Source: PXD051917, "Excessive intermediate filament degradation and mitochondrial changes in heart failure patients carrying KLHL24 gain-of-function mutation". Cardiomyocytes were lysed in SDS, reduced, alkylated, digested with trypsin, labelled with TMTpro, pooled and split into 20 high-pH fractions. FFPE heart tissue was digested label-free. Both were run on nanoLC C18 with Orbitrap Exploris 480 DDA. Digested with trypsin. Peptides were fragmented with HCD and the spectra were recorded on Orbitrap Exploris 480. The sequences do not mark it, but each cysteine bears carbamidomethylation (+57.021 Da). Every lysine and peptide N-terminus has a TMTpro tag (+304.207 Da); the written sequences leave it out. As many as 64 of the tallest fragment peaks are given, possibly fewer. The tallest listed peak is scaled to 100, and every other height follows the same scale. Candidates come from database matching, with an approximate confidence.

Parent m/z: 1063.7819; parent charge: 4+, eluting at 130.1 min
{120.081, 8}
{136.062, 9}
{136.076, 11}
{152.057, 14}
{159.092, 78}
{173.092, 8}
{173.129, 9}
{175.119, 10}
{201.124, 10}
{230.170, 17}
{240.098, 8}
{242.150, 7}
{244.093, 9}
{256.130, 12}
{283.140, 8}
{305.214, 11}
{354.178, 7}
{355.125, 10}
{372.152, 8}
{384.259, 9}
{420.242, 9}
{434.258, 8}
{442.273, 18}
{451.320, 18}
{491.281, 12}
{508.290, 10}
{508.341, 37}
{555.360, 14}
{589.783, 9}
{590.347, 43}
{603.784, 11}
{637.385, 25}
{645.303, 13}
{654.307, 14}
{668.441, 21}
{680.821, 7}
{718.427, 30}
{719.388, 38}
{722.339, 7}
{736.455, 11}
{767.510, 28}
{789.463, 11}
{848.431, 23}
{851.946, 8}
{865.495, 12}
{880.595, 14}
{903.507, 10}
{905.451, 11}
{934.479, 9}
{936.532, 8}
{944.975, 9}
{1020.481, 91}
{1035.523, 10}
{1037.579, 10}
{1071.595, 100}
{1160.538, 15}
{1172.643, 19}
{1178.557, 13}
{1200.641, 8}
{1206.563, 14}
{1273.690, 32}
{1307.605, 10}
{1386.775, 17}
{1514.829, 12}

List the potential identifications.
DAVEEGDWTATVVDQQDCTLSLQLTTPANAPIGLYR (prob. 99%)

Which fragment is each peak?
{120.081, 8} [none]
{136.062, 9} [none]
{136.076, 11} [imm. Y]
{152.057, 14} [none]
{159.092, 78} [imm. W]
{173.092, 8} [int. TA]
{173.129, 9} [int. TV-CO]
{175.119, 10} [y1]
{201.124, 10} [int. TV]
{230.170, 17} [none]
{240.098, 8} [none]
{242.150, 7} [int. LQ]
{244.093, 9} [int. DQ]
{256.130, 12} [none]
{283.140, 8} [int. PAN]
{305.214, 11} [intact tag]
{354.178, 7} [int. PANA]
{355.125, 10} [none]
{372.152, 8} [int. DQQ]
{384.259, 9} [none]
{420.242, 9} [b1]
{434.258, 8} [none]
{442.273, 18} [none]
{451.320, 18} [none]
{491.281, 12} [b2]
{508.290, 10} [y4]
{508.341, 37} [none]
{555.360, 14} [none]
{589.783, 9} [none]
{590.347, 43} [b3]
{603.784, 11} [none]
{637.385, 25} [none]
{645.303, 13} [none]
{654.307, 14} [none]
{668.441, 21} [none]
{680.821, 7} [none]
{718.427, 30} [y6]
{719.388, 38} [b4]
{722.339, 7} [none]
{736.455, 11} [none]
{767.510, 28} [none]
{789.463, 11} [y7]
{848.431, 23} [b5]
{851.946, 8} [none]
{865.495, 12} [none]
{880.595, 14} [none]
{903.507, 10} [y8]
{905.451, 11} [b6]
{934.479, 9} [none]
{936.532, 8} [none]
{944.975, 9} [none]
{1020.481, 91} [b7]
{1035.523, 10} [none]
{1037.579, 10} [none]
{1071.595, 100} [y10]
{1160.538, 15} [none]
{1172.643, 19} [y11]
{1178.557, 13} [none]
{1200.641, 8} [none]
{1206.563, 14} [b8]
{1273.690, 32} [y12]
{1307.605, 10} [b9]
{1386.775, 17} [y13]
{1514.829, 12} [y14]

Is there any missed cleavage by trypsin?
The peptide contains none.